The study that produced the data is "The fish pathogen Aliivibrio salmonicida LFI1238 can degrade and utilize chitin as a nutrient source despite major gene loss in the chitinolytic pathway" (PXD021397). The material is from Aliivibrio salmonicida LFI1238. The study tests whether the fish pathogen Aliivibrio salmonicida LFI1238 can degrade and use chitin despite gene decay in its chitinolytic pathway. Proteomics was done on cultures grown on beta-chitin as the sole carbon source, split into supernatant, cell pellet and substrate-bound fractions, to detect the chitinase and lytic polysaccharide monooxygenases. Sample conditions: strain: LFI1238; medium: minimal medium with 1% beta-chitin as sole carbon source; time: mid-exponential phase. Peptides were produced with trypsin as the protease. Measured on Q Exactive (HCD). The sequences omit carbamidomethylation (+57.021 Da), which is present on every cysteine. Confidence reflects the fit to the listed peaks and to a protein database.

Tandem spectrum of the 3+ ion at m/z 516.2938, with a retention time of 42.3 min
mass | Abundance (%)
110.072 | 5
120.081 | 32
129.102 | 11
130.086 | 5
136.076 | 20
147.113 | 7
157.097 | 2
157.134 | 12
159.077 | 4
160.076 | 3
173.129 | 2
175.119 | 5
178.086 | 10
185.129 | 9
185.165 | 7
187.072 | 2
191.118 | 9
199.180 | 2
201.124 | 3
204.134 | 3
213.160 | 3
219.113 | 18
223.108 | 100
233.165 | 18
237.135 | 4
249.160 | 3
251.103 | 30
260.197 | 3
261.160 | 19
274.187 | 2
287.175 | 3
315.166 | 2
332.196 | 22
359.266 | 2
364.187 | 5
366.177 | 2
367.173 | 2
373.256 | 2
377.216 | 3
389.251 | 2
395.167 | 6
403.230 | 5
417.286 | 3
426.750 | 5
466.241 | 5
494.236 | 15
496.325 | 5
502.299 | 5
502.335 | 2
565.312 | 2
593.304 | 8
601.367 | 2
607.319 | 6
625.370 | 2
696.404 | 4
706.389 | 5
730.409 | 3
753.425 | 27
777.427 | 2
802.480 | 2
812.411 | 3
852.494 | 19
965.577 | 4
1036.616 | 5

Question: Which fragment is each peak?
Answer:
223.108  a2
120.081  imm. F
251.103  b2
753.425  y7
332.196  int(LFA)
136.076  imm. Y
852.494  y8
261.160  int(LF)
233.165  int(LF-CO)
219.113  int(FA)
157.134  int(AI-CO)
129.102  y1-H2O
191.118  int(FA-CO)
185.129  int(AI)
147.113  y1
185.165  int(IV-CO)
395.167  int(GAEH)
496.325  y4
110.072  imm. H
130.086  y1-NH3
364.187  b3
1036.616  y10
426.750  y8^2+
965.577  y9
696.404  y6
237.135  int(HV)
260.197  y2
213.160  int(IV)
377.216  y7^2+
366.177  int(EHV)
625.370  y5
359.266  y3
157.097  int(VG)

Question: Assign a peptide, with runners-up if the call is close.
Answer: SYLFAIVGAEHVLK - 99%

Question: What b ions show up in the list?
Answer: b2 and b3.

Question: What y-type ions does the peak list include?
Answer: y1, y2, y3, y4, y5, y6, y7, y8, y9 and y10.

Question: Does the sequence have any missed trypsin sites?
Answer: None.